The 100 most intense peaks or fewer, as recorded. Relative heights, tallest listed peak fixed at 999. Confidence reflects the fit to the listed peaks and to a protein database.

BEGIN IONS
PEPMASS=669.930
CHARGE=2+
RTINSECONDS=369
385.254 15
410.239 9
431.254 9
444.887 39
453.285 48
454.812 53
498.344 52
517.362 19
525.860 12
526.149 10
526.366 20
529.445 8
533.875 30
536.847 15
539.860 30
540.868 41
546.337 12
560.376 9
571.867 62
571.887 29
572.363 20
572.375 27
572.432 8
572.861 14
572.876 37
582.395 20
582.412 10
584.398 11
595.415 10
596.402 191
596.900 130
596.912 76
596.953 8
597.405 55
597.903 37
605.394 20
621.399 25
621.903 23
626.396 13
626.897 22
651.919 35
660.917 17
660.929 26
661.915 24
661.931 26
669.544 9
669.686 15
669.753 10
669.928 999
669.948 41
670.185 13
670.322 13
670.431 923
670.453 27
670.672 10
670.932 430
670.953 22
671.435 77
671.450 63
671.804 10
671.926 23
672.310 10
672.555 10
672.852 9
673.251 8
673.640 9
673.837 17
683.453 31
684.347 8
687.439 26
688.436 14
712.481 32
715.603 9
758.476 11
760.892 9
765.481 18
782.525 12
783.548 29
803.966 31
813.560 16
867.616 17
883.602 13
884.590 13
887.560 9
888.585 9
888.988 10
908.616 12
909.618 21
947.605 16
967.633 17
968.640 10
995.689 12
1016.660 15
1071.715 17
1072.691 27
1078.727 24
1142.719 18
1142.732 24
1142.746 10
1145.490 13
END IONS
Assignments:
431.254 y4
687.439 y6 +KK
758.476 y7 +A
1142.719 y11
571.867 y11^2
621.399 y12^2 +V
453.285 b5
908.616 b9
454.812 b9^2
1078.727 b11 +GI
539.860 b11^2
596.402 b12^2 +L
947.605 b10-18
660.917 parent-18^2
669.928 parent^2
385.254 int. AGKK
596.900 b12^2 isotope
597.405 b12^2 2nd isotope
597.903 b12^2 3rd isotope
621.903 y12^2 isotope
Potential peptides: {"PVAGKKAKKGILE": "99%"}
Modifications: none | Molecular formula: C61H111N17O16 | Calculated mass: 1337.8395 Da | Backbone bonds with an ion: 8 of 12 | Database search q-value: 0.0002 | Order not shown by the fragments: A3-K5, G10-I11

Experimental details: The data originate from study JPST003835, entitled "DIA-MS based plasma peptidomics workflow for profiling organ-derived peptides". The sample comes from Mus musculus. Recorded for this sample: material: liver; extract: endogenous peptide extract. Was there a digestion step? No, the peptides were measured without protease treatment. Instrument | timsTOF HT.